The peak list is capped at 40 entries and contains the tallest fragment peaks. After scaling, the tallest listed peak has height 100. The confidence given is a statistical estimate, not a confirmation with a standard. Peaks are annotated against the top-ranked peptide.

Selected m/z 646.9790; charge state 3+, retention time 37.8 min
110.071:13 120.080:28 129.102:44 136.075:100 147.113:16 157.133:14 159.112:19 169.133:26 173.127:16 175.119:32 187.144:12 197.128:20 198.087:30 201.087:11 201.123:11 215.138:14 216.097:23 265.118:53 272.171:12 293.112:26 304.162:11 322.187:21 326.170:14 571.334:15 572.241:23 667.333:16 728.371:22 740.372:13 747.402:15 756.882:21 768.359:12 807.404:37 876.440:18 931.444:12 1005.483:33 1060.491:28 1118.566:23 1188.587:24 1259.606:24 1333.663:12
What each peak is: y1 +R (175.119) | y2 +E (304.162) | y6 (747.402) | y7 +E (876.440) | y8 +E (1005.483) | y9 +L (1118.566) | y11 +SQ (1333.663) | y11++ (667.333) | b2 +YE (293.112) | a2 (265.118) | immonium Y (136.075)
Leading candidate: YEEALSQLEESVKEER
Probability correct: 99%
Other contenders: nothing close
Modifications: none | Mass error: -3.4 ppm | Share of listed intensity explained: 37% | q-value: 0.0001 | Source protein: ATP-dependent RNA helicase DDX51 (DDX51, Q8N8A6) | Protein positions: 646-661 | Taxon: Homo sapiens | Residues the ladder does not order: Y1-E2, E3-L5, S6-Q7, S11-E14

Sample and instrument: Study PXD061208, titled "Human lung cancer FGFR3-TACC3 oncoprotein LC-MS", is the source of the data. The sample material stems from Homo sapiens. RIPA lysis, anti-FLAG M2 bead immunoprecipitation, FASP trypsin digestion; nanoLC (C18, 60 min gradient) on Orbitrap Exploris 480 with FAIMS (-40/-60 V), DDA HCD, label-free. The protein sample was treated with trypsin for digestion. Spectra were recorded on Orbitrap Exploris 480 using HCD fragmentation.